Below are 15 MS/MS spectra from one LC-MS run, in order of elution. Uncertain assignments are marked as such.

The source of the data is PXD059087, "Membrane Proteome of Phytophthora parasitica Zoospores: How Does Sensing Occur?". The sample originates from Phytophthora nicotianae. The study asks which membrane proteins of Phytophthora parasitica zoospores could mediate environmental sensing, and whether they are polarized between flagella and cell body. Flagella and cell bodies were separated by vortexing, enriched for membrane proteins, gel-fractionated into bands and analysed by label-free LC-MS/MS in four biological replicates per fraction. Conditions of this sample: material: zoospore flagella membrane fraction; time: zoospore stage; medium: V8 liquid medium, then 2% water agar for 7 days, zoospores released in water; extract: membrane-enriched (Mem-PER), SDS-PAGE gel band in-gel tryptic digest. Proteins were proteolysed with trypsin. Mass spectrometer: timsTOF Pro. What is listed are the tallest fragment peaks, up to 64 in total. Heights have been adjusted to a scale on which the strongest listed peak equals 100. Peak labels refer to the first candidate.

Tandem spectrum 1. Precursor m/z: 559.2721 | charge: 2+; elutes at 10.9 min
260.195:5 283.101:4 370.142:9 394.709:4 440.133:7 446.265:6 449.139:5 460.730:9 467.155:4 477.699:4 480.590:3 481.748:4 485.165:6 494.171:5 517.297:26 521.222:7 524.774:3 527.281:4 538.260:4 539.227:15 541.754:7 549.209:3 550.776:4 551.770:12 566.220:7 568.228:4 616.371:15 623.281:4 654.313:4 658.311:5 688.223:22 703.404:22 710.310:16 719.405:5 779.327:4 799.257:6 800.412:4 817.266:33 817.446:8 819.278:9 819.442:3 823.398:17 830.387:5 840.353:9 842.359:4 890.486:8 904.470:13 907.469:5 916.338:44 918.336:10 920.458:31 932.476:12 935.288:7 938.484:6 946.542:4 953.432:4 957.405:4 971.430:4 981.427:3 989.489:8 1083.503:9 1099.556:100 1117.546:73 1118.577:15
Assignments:
260.20: y2+
283.10: b3-H2O+
446.27: y4+
485.17: b5-NH3+
517.30: y5+
550.78: p-NH3++
616.37: y6+
703.40: y7+
800.41: y8-NH3+
817.45: y8+
840.35: b9-H2O+
932.48: y9+
953.43: b10-H2O+
971.43: b10+
989.49: y10+
Best candidate: QGDNSVAGELK - 90%

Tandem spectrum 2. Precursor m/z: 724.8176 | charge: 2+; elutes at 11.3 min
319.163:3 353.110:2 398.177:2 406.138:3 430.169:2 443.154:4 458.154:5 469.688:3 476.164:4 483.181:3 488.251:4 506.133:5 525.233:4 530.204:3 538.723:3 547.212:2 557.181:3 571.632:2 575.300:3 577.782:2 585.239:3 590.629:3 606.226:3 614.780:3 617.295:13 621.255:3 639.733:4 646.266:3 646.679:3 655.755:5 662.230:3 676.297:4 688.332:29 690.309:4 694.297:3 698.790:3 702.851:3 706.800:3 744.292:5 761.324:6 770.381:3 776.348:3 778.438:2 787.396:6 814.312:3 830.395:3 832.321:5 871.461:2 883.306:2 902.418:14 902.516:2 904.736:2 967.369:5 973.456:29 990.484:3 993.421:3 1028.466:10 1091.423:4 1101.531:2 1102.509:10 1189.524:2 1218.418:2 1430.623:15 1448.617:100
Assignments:
458.15: b5-H2O+
476.16: b5+
488.25: y4+
614.78: y12-H2O++
617.30: y5+
662.23: b7+
688.33: y6+
770.38: y7-NH3+
787.40: y7+
814.31: b9-H2O+
832.32: b9+
902.42: y8+
973.46: y9+
1102.51: y10+
1189.52: y11+
1448.62: p+
Best candidate: DSGSEADVAEESPR - 99%

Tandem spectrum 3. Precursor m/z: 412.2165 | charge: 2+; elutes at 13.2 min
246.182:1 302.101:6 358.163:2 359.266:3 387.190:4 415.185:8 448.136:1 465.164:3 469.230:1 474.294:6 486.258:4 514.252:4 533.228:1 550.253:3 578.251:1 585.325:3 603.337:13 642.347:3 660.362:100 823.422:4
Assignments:
246.18: y2+
302.10: int. GED
358.16: int. EDL
359.27: y3+
415.19: int. GEDL
465.16: b4+
474.29: y4+
550.25: a5+
578.25: b5+
585.33: y5-H2O+
603.34: y5+
642.35: y6-H2O+
660.36: y6+
823.42: p+
Best candidate: YGEDLVK - 99%

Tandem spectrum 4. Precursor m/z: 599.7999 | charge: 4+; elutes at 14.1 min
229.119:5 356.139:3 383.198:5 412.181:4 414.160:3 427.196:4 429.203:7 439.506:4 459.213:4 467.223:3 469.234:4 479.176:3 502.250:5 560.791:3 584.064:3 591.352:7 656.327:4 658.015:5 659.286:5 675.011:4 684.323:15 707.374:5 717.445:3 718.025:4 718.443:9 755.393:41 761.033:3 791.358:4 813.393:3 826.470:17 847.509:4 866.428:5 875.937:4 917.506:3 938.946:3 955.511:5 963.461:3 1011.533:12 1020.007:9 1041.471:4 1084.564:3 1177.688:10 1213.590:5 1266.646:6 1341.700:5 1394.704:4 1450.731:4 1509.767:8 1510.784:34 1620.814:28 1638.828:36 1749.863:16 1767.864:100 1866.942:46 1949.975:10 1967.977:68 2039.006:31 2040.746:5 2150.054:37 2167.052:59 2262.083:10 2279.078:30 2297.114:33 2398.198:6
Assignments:
229.12: b2+
429.20: b4+
459.21: int. TVEE
502.25: y4+
684.32: int. PAKEEE
755.39: y13++
826.47: y7+
875.94: y15-NH3++
938.95: b17-H2O++
955.51: y8+
1020.01: y18++
1084.56: y9+
1213.59: y10+
1341.70: y11+
1394.70: y12-H2O+
1509.77: y13+
1620.81: y14-H2O+
1638.83: y14+
1749.86: y15-H2O+
1767.86: y15+
1866.94: y16+
1949.98: y17-H2O+
1967.98: y17+
2039.01: y18+
2150.05: y19-H2O+
2279.08: y20-H2O+
2297.11: y20+
Best candidate: VEEATVEEPAKEEEPKVEEPK - 99%

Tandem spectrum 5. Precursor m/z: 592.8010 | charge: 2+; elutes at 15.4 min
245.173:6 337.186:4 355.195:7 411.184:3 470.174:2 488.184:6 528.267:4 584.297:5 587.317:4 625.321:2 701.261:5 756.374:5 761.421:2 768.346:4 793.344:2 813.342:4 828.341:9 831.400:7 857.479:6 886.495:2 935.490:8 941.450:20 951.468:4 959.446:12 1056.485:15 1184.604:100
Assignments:
337.19: b3-H2O+
355.20: b3+
584.30: p-NH3++
828.34: b7+
941.45: b8+
959.45: y8+
1056.49: y9+
Best candidate: KPEGWDDIPK - 98%

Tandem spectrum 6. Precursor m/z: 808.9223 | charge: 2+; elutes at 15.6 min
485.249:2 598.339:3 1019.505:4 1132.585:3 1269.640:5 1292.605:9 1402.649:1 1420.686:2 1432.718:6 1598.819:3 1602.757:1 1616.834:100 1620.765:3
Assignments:
485.25: b4+
598.34: b5+
1019.51: y9+
1132.59: y10+
1269.64: y11+
1432.72: y12+
1616.83: p+
Best candidate: AIYHITQDETIQGK - 90%

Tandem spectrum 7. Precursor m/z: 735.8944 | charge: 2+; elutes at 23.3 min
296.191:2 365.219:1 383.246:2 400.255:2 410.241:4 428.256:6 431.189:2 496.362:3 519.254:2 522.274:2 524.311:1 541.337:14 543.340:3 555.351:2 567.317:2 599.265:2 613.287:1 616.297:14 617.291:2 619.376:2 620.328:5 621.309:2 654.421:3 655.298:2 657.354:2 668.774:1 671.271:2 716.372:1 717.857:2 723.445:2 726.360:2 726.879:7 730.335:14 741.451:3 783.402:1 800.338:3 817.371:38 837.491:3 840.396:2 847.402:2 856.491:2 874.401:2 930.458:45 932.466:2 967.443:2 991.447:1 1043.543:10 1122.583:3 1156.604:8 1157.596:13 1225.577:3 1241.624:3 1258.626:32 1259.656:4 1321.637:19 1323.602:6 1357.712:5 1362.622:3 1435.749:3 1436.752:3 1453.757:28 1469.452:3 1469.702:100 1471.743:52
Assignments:
400.26: a4+
410.24: b4-H2O+
428.26: b4+
522.27: y9++
524.31: b5-NH3+
541.34: b5+
599.27: y5-NH3+
616.30: y5+
621.31: y11-NH3++
654.42: b6+
723.45: b7-H2O+
730.34: y6+
741.45: b7+
800.34: y7-NH3+
817.37: y7+
837.49: b8-H2O+
930.46: y8+
1043.54: y9+
1157.60: y10+
1258.63: y11+
1357.71: y12+
Best candidate: IVTNILSNPENEK - 99%

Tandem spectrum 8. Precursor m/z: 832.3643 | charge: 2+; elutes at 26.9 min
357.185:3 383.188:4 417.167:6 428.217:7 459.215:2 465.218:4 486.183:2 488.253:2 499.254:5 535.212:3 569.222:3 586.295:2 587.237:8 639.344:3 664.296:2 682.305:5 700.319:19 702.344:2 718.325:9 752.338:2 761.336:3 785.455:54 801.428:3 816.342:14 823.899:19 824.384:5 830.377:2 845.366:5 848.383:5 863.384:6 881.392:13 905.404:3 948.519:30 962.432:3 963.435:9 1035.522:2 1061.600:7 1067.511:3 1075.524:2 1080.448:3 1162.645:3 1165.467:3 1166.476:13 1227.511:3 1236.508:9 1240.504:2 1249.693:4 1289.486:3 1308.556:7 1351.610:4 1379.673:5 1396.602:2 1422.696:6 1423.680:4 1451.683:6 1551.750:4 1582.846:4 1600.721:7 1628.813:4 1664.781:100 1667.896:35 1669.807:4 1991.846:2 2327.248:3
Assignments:
428.22: b5+
465.22: y5+
499.25: b6+
752.34: y8-CH4SO+
816.34: y8+
830.38: b9-H2O+
848.38: b9+
905.40: b10+
1165.47: y11+
1236.51: y12+
Best candidate: AGDLAASDFGFM(ox)GM(ox)GGK - 90%

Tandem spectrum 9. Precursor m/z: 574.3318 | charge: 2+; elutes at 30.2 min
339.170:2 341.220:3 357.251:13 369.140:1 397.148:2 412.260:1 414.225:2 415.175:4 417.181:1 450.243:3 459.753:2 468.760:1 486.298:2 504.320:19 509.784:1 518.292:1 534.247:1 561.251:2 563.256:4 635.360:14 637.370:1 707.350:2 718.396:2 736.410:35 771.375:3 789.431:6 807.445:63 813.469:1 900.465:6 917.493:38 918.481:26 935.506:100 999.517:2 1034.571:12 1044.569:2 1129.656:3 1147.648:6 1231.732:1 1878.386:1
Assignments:
341.22: b3+
357.25: y3+
412.26: b4+
504.32: y4+
635.36: y5+
718.40: y6-H2O+
736.41: y6+
789.43: y7-H2O+
807.45: y7+
917.49: y8-H2O+
918.48: y8-NH3+
935.51: y8+
1034.57: y9+
Best candidate: LVQATMFPLK - 99%

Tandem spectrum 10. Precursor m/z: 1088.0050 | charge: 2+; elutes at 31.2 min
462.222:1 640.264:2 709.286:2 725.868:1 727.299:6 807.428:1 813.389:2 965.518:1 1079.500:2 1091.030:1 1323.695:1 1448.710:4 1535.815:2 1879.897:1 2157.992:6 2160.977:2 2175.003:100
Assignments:
462.22: y4+
640.26: b5+
709.29: b6-H2O+
727.30: b6+
807.43: y7+
1079.50: p-NH3++
1448.71: y15+
2175.00: p+
Best candidate: FFDTESPGNGSATGFVVDAEK - 60%

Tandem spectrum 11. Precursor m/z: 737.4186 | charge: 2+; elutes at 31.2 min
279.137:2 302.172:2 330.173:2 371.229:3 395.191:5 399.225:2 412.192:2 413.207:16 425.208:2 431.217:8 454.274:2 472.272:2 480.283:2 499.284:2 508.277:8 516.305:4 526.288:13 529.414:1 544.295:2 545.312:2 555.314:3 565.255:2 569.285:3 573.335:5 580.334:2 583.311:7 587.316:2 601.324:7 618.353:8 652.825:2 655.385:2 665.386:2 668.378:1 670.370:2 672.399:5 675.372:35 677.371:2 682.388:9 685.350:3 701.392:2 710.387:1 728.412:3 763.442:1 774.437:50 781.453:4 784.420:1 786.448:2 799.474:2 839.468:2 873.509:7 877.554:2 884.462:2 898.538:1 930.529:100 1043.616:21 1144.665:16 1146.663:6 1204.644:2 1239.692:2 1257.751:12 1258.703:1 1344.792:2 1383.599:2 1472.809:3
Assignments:
302.17: a3+
371.23: int. TIGV
413.21: b4-H2O+
431.22: b4+
526.29: b5-H2O+
583.31: b6-H2O+
601.32: b6+
618.35: y6+
675.37: y7+
682.39: b7-H2O+
728.41: p-H2O++
774.44: y8+
781.45: b8-H2O+
873.51: y9+
930.53: y10+
1043.62: y11+
1144.67: y12+
1257.75: y13+
1344.79: y14+
Best candidate: ESITIGVVGGSDLVK - 99%

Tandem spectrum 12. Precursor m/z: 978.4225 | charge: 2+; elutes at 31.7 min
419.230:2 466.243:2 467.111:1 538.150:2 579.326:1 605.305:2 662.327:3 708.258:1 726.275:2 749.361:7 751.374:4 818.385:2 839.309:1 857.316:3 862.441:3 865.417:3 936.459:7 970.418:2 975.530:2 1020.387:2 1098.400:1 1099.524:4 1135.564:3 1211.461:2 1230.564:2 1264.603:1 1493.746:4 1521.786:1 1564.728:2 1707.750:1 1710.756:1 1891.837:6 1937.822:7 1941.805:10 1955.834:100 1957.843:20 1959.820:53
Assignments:
466.24: y4+
579.33: y5+
708.26: b7-H2O+
726.28: b7+
751.37: y7+
839.31: b8-H2O+
857.32: b8+
865.42: y8+
936.46: y9+
1020.39: b9+
1099.52: y10+
1230.56: y11+
1707.75: y16+
1955.83: p+
Best candidate: M(ox)TGEGSFMYANGDIFSGR - 90%

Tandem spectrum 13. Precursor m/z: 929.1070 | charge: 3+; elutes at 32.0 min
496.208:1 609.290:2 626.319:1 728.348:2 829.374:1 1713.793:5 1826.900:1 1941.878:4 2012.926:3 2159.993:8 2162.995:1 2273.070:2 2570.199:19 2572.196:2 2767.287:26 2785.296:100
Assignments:
496.21: b5-NH3+
609.29: b6-NH3+
626.32: b6+
1713.79: y16+
1941.88: y18+
2012.93: y19+
2159.99: y20+
2273.07: y21+
2570.20: y24+
2785.30: p+
Best candidate: QSPAEIFADLGSDPVNGM(ox)TQHDVQGR - 60%

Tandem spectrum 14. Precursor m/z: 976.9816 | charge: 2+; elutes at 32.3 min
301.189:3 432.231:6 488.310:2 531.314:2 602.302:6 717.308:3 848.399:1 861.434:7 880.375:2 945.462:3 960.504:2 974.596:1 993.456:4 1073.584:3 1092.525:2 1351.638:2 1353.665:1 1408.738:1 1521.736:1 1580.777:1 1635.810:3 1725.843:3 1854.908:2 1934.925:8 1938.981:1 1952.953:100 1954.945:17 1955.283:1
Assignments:
301.19: y3+
432.23: y4+
717.31: b7+
861.43: y8+
880.38: b8+
960.50: y9+
993.46: b9+
1073.58: y10+
1092.53: b10+
1351.64: b12+
1521.74: b14+
1580.78: y14+
1952.95: p+
Best candidate: VSGETQDYLVC(cam)VAVMPGK - 90%

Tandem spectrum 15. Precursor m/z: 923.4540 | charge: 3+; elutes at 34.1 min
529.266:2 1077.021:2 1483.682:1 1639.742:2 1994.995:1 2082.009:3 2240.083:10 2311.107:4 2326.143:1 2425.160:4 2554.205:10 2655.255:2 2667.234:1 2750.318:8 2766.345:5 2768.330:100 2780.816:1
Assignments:
529.27: b5+
1077.02: y20++
1483.68: y13+
1995.00: y18+
2082.01: y19+
2240.08: y21+
2311.11: y22+
2425.16: y23+
2554.21: y24+
2655.26: y25+
2768.33: p+
Best candidate: ITENASASLLEGVHAAAFYDDM(ox)TLGR - 90%